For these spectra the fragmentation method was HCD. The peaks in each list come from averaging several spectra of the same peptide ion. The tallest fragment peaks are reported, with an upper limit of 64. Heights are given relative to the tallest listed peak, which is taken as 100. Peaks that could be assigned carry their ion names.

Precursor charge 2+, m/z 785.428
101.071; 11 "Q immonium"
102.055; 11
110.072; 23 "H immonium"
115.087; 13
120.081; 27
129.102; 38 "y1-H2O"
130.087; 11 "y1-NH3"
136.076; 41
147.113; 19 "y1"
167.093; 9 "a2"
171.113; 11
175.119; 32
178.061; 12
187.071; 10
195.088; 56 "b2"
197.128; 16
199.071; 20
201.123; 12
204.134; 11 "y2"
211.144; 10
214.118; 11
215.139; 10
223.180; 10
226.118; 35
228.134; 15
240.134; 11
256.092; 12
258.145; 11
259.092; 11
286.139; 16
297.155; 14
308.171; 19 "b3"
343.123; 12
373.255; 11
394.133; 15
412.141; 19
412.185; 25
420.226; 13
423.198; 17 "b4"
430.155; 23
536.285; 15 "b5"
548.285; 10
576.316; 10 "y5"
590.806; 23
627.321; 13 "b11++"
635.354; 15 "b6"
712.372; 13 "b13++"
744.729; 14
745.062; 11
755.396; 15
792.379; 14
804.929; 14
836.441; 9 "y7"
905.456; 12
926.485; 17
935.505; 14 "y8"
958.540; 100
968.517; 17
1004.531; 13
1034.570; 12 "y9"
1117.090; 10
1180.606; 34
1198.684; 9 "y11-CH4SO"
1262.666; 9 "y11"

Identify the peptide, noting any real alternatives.
GHLDLVVLM(+15.99)MQLGK (0.90) / GHLDLVVLMM(+15.99)QLGK (0.05)
Positional isomers that this scan does not fully resolve.

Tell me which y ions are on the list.
y1, y2, y5, y7, y8, y9 and y11.

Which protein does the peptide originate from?
Riboflavin biosynthesis protein RibD (ribD, P25539), residues 277 to 290.

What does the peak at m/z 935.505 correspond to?
m/z: 935.505 | Ion: y8 | Description: the last 8 residues (VLMMQLGK), charge 1+